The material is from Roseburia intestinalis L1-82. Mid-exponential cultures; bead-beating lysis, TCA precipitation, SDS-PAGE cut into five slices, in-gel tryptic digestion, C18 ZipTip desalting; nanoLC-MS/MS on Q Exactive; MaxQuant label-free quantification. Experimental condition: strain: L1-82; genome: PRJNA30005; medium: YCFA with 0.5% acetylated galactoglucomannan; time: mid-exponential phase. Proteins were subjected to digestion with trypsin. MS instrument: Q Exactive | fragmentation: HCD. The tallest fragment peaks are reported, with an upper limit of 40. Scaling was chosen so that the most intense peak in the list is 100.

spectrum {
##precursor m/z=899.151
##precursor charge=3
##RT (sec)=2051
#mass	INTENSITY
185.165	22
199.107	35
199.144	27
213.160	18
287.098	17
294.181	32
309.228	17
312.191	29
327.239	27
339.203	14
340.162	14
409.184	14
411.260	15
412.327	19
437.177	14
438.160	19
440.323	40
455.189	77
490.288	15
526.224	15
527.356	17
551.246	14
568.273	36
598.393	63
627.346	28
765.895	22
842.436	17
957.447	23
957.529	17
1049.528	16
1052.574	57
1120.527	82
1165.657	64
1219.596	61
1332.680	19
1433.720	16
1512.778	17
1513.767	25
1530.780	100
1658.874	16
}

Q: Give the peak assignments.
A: y4 = 490.288 | y5 +H = 627.346 | y7 +TN = 842.436 | y9 +YN[Deamidated] = 1120.527 | y10 +V = 1219.596 | y11 +I = 1332.680 | y12 +T = 1433.720 | y13 +P = 1530.780 | y13 2+ = 765.895 | y19 2+ = 1049.528 | b3 +KVV = 327.239 | b4 +I = 440.323 | b5 +S = 527.356 | b6 +A = 598.393 | b11 = 1052.574 | b12 +L = 1165.657 | y13-H2O = 1512.778 | y13-NH3 = 1513.767 | b3-H2O = 309.228 | a4 = 412.327 | int VI-CO = 185.165 | int PT = 199.107 | int VV = 199.144 | int VI = 213.160 | int GND = 287.098 | int LPT-H2O = 294.181 | int LPT = 312.191 | int PAGN = 340.162 | int PTIV = 411.260 | int PAGND = 455.189 | int PAGNDL = 568.273

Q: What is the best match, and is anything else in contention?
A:
  KVVISAPAGNDLPTIVYN[Deamidated]TNHETLK	95%

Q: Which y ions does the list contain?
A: y4, y5, y7, y9, y10, y11, y12, y13 and y19.

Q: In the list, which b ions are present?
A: b3, b4, b5, b6, b11 and b12.